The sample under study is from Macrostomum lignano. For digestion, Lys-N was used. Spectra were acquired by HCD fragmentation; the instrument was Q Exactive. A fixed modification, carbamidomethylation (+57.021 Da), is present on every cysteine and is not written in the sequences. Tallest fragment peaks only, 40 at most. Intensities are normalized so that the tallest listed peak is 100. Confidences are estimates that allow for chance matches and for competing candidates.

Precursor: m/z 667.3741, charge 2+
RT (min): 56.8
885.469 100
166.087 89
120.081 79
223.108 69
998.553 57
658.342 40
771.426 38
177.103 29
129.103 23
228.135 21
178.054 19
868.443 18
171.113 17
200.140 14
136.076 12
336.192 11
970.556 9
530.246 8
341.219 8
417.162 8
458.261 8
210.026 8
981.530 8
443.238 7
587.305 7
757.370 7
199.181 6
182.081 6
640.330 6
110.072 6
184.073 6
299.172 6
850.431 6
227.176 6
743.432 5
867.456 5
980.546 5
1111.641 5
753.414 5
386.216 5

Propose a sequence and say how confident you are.
1. KLTDEAINILGF (very strong)

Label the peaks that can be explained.
* 885.469 = b8
* 166.087 = y1
* 120.081 = imm(F)
* 223.108 = y2
* 998.553 = b9
* 658.342 = b6
* 771.426 = b7
* 228.135 = internal IN
* 868.443 = b8-NH3
* 171.113 = internal LG
* 200.140 = internal IN-CO
* 336.192 = y3
* 970.556 = a9
* 341.219 = internal INI
* 417.162 = internal TDEA
* 458.261 = b4
* 981.530 = b9-NH3
* 443.238 = b8^2
* 587.305 = b5
* 199.181 = internal IL-CO
* 640.330 = b6-H2O
* 299.172 = internal AIN
* 227.176 = internal IL
* 743.432 = a7
* 867.456 = b8-H2O
* 980.546 = b9-H2O
* 1111.641 = b10
* 753.414 = b7-H2O
* 386.216 = b7^2

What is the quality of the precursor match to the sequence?
Referenced to the computed m/z of 667.3717, the error is +3.5 ppm.

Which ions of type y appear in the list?
y1, y2 and y3.

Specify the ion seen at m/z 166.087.
m/z 166.087 represents y1, namely the last residue (F), charge 1+.

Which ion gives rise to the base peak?
m/z: 885.469 | Ion: b8 | Description: the first 8 residues (KLTDEAIN), charge 1+